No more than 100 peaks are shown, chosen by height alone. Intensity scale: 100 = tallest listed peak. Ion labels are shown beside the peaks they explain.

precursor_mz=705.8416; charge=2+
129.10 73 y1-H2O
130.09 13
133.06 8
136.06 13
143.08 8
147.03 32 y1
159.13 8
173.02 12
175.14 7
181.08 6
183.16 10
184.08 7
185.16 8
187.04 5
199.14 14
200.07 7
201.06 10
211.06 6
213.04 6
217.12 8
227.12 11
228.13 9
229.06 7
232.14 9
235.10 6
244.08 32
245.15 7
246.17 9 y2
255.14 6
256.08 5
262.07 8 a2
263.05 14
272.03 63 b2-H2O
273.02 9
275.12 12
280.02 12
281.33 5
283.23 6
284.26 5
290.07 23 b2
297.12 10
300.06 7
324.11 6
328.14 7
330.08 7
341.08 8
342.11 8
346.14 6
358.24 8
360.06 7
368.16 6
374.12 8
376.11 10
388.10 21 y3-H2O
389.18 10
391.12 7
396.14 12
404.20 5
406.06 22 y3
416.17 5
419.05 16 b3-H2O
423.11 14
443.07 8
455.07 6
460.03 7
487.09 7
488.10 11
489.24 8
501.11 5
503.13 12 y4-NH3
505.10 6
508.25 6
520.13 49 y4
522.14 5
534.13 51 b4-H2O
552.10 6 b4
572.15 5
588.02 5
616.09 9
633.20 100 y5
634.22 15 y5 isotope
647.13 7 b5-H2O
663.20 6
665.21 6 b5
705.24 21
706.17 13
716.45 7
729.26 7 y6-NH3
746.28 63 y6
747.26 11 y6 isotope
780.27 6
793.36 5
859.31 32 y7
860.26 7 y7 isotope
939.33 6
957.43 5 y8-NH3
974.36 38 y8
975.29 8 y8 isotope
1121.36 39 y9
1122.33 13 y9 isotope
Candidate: EC[Carbamidomethyl]FDLILNC[Carbamidomethyl]VK, probability 99%
Molecular formula: C61H99N15O19S2; Error: +0.2 ppm; Share of listed intensity explained: 55%; Backbone bonds with an ion: 9 of 10; Measured neutral mass: 1409.669 Da

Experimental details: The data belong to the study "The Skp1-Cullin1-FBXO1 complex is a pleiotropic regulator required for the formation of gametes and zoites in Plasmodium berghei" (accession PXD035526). Sample: Plasmodium berghei anka. Sample details: strain: ANKA; extract: anti-HA co-immunoprecipitation. Low-resolution MS/MS; allow 0.5 m/z on fragment masses.